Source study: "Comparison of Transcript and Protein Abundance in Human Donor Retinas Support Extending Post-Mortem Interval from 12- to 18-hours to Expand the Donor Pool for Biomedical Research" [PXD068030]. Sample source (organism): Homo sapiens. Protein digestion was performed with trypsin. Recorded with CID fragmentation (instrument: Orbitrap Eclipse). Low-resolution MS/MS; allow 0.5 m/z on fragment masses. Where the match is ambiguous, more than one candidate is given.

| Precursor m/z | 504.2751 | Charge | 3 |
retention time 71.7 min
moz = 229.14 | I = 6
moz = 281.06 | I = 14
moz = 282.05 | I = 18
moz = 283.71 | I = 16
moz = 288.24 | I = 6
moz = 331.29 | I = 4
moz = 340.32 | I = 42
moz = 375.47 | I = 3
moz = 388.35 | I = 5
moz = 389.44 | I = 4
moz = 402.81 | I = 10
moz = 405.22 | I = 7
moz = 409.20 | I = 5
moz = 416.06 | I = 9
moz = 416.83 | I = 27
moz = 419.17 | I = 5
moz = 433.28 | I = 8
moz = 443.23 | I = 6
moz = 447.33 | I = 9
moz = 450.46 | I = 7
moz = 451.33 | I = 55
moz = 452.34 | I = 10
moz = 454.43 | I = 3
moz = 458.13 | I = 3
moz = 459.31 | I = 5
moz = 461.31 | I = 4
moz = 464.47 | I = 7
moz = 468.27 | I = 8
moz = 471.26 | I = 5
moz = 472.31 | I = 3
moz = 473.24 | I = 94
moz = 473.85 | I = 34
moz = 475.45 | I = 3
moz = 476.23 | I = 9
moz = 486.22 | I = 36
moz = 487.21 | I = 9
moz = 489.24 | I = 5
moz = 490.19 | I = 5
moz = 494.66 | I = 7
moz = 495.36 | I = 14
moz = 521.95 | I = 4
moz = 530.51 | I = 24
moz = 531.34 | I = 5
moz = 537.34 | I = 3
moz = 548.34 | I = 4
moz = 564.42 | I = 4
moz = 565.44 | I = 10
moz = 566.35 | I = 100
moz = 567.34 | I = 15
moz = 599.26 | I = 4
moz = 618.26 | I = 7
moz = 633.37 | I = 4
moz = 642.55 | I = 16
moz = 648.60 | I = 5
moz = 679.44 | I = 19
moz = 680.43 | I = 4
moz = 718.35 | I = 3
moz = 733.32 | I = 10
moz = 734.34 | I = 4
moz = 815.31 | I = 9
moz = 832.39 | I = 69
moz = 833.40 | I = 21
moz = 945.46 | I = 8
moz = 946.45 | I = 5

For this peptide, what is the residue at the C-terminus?
K (lysine).

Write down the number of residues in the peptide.
Peptide length = 10 residues.

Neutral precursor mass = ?
1509.803 Da [(m/z − 1.00728) × 3].

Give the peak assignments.
mz,ion
451.33,y_1 +K[TMTpro]
566.35,y_2 +D
283.71,y_2++
679.44,y_3 +L
340.32,y_3++
447.33,y_5++ +DV
642.55,y_8++ +DFQ
618.26,b_5
733.32,b_6 +D
832.39,b_7 +V
416.83,b_7++
945.46,b_8 +L
473.24,b_8++
433.28,y_1-H2O
548.34,y_2-H2O
452.34,y_1 M+1
567.34,y_2 M+1
680.43,y_3 M+1
734.34,b_6 M+1
833.40,b_7 M+1
946.45,b_8 M+1

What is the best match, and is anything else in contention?
1. NLDFQDVLDK[TMTpro]: almost certain, 99%

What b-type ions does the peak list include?
b5, b6, b7 and b8.

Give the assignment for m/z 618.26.
The ion b_5 accounts for m/z 618.26: the first 5 residues (NLDFQ), charge 1+.

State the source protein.
RNA-splicing ligase RtcB homolog (RTCB, Q9Y3I0), residues 442 to 451.